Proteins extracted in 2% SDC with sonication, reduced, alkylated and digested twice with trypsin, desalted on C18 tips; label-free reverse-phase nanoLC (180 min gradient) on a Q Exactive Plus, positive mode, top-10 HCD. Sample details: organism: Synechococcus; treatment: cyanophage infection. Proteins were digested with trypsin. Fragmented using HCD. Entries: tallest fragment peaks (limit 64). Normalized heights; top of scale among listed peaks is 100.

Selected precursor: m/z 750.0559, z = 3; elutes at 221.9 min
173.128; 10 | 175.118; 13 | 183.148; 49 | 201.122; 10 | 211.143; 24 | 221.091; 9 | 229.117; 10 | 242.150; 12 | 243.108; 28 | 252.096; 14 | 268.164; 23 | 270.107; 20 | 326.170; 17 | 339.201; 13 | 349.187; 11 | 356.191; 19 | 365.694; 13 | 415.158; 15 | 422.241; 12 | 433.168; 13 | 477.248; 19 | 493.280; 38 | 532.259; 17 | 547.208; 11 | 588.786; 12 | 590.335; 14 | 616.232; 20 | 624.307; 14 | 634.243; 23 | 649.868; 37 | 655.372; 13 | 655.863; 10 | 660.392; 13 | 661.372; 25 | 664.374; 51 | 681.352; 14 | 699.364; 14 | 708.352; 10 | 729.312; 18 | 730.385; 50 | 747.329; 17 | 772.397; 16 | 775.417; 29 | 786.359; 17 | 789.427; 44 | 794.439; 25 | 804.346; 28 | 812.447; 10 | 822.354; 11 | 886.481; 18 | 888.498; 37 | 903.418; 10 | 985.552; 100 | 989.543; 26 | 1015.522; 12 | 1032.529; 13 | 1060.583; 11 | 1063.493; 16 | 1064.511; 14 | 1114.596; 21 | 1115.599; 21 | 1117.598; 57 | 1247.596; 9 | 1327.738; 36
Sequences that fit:
1. [Carbamidomethyl]-ETYNSLGVPIGATVQAIQAMK, toss-up, 45%
2. E[Carbamidomethyl]TYNSLGVPIGATVQAIQAMK, long shot, 25%
Measured neutral mass: 2247.146 Da
Fragment assignments, assuming the first:
173.128; 10 "?" | 175.118; 13 "?" | 183.148; 49 "?" | 201.122; 10 "?" | 211.143; 24 "?" | 221.091; 9 "?" | 229.117; 10 "?" | 242.150; 12 "int IGA" | 243.108; 28 "?" | 252.096; 14 "?" | 268.164; 23 "int PIG" | 270.107; 20 "b(2)-H2O" | 326.170; 17 "?" | 339.201; 13 "int PIGA" | 349.187; 11 "y(3)" | 356.191; 19 "?" | 365.694; 13 "?" | 415.158; 15 "?" | 422.241; 12 "?" | 433.168; 13 "b(3)-H2O" | 477.248; 19 "y(4)" | 493.280; 38 "?" | 532.259; 17 "?" | 547.208; 11 "b(4)-H2O" | 588.786; 12 "?" | 590.335; 14 "y(5)" | 616.232; 20 "?" | 624.307; 14 "?" | 634.243; 23 "b(5)-H2O" | 649.868; 37 "?" | 655.372; 13 "y(13)-H2O^2" | 655.863; 10 "y(13)-NH3^2" | 660.392; 13 "?" | 661.372; 25 "y(6)" | 664.374; 51 "y(13)^2" | 681.352; 14 "?" | 699.364; 14 "?" | 708.352; 10 "?" | 729.312; 18 "?" | 730.385; 50 "?" | 747.329; 17 "b(6)-H2O" | 772.397; 16 "y(7)-NH3" | 775.417; 29 "?" | 786.359; 17 "?" | 789.427; 44 "y(7)" | 794.439; 25 "?" | 804.346; 28 "b(7)-H2O" | 812.447; 10 "?" | 822.354; 11 "b(7)" | 886.481; 18 "?" | 888.498; 37 "y(8)" | 903.418; 10 "b(8)-H2O" | 985.552; 100 "?" | 989.543; 26 "y(9)" | 1015.522; 12 "?" | 1032.529; 13 "?" | 1060.583; 11 "y(10)" | 1063.493; 16 "?" | 1064.511; 14 "?" | 1114.596; 21 "?" | 1115.599; 21 "?" | 1117.598; 57 "y(11)" | 1247.596; 9 "?" | 1327.738; 36 "y(13)"